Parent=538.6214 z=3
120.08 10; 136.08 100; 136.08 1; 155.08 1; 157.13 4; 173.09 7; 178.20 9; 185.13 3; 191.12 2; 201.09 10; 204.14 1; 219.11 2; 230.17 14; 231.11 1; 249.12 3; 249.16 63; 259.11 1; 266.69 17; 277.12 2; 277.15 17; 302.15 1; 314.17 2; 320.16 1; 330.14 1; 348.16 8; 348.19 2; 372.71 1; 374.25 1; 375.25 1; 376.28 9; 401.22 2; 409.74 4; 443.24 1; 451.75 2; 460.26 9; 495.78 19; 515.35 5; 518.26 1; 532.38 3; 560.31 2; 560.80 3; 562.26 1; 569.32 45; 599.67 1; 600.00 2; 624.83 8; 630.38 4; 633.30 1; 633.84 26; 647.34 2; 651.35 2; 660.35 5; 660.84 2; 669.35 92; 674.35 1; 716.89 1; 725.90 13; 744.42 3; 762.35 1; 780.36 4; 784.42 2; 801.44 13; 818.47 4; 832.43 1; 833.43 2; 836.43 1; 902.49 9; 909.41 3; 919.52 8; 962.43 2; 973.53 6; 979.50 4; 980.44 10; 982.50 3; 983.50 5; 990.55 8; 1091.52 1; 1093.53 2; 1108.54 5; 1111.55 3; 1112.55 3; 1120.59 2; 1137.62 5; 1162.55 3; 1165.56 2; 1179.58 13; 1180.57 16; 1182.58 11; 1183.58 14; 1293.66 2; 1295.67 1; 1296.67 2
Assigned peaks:
376.28 → y1
532.38 → y2
266.69 → y2^2
818.47 → y5
409.74 → y5^2
919.52 → y6
460.26 → y6^2
990.55 → y7
495.78 → y7^2
1137.62 → y8
569.32 → y8^2
633.84 → y9^2
669.35 → y10^2
725.90 → y11^2
277.15 → b2
348.19 → b3
515.35 → y2-NH3
630.38 → y3-NH3
744.42 → y4-NH3
372.71 → y4-NH3^2
801.44 → y5-NH3
401.22 → y5-NH3^2
902.49 → y6-NH3
451.75 → y6-NH3^2
973.53 → y7-NH3
1120.59 → y8-NH3
560.31 → y8-H2O^2
560.80 → y8-NH3^2
624.83 → y9-H2O^2
660.35 → y10-H2O^2
660.84 → y10-NH3^2
716.89 → y11-H2O^2
249.16 → a2
155.08 → int AT-H2O
157.13 → int LA-CO
173.09 → int AT
185.13 → int LA
191.12 → int FA-CO
201.09 → int AE
219.11 → int FA
249.12 → int EF-CO
259.11 → int EF-H2O
277.12 → int EF
302.15 → int FAT-H2O
314.17 → int LAE
320.16 → int FAT
330.14 → int AEF-H2O
348.16 → int AEF
120.08 → immonium F
136.08 → immonium Y
230.17 → intact tag
Sequence: YLAEFATGNDRK[+229.1629] 99%
Elemental formula: C69[13C]4H113N18[15N]O22 | Calculated monoisotopic mass: 1612.8412 Da | Bonds covered: 9 of 11 | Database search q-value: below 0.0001 | Protein: 14-3-3 protein epsilon (Ywhae, P62259) | Residues: 131-142 | Species: Mus musculus | Observed mass: 1612.842 Da | Residues the ladder does not order: G8-D10

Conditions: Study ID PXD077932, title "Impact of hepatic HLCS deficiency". The material is from Mus musculus. Recorded for this sample: run type: fraction series; material: liver; genotype: Hlcs floxed; time: 24 h fasted; tmt mix: eGFP-injected control and iCre-injected Hlcs liver knockout; fraction: 15. Peptides were produced with trypsin as the protease. Acquisition: HCD on Orbitrap Fusion Lumos.